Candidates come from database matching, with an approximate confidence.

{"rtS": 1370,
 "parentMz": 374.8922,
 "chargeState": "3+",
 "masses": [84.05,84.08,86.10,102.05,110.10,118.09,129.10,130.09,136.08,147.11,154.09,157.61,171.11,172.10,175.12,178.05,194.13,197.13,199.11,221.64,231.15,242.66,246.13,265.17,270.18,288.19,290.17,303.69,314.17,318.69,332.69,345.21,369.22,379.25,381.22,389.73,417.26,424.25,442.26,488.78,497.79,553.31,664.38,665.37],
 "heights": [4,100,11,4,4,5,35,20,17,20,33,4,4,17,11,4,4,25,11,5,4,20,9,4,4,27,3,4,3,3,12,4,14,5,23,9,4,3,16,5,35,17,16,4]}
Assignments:
  84.08 imm K-NH3
  497.79 y9^2
  129.10 y1-H2O
  381.22 b7-NH3^2
  147.11 y1
  130.09 y1-NH3
  553.31 y5-H2O
  442.26 y4
  664.38 b6-NH3
  369.22 p-NH3^3
  332.69 b6-NH3^2
  86.10 imm L/I
  389.73 b7^2
  221.64 y4^2
  488.78 b9^2
  84.05 imm E-H2O
  345.21 y3
  102.05 imm E
  424.25 y4-H2O
Proposed peptides:
1. KLRPGEPPTK, probability 90%
Modifications: none
Elemental formula: C50H87N15O14
Share of listed intensity explained: 60%
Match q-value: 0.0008
Taxon: Amycolatopsis mediterranei

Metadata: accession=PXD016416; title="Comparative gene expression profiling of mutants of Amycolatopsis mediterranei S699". Sampled organism(s): Amycolatopsis mediterranei S699. Protease: trypsin. Tandem mass spectra were obtained on Q Exactive.